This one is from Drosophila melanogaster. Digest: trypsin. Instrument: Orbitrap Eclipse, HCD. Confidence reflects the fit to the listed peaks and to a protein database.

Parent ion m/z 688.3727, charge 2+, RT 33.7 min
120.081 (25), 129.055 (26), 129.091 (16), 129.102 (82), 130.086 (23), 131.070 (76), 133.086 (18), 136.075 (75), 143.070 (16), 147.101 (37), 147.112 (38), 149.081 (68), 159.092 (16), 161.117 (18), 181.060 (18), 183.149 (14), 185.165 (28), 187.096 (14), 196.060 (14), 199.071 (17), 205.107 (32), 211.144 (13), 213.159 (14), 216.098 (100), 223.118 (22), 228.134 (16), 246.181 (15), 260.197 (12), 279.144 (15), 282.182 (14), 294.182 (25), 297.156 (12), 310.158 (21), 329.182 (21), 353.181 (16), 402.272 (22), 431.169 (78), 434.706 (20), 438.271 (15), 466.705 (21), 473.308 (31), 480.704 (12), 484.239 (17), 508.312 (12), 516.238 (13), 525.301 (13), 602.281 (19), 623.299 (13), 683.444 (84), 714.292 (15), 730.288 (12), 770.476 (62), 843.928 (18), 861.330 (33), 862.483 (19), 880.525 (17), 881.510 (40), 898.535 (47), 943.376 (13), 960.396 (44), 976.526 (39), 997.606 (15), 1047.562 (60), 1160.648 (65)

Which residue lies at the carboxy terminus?
K = lysine.

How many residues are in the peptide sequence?
It contains 10 residues.

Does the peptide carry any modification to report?
Yes. Present: biotinylation on K6.

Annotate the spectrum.
  120.081 imm F
  129.102 y1-H2O
  130.086 y1-NH3
  147.112 y1
  199.071 b2-NH3
  216.098 b2
  294.182 y2
  329.182 b3
  508.312 y4
  862.483 y5
  976.526 y6
  1047.562 y7
  1160.648 y8

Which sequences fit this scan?
SQLANK(bio)TIFK (confidence 0.90)

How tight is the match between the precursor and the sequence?
With a calculated m/z of 688.3738, the error comes to -1.5 ppm.

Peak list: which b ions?
b2 and b3.

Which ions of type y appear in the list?
y1, y2, y4, y5, y6, y7 and y8.

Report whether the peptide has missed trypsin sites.
No missed cleavages.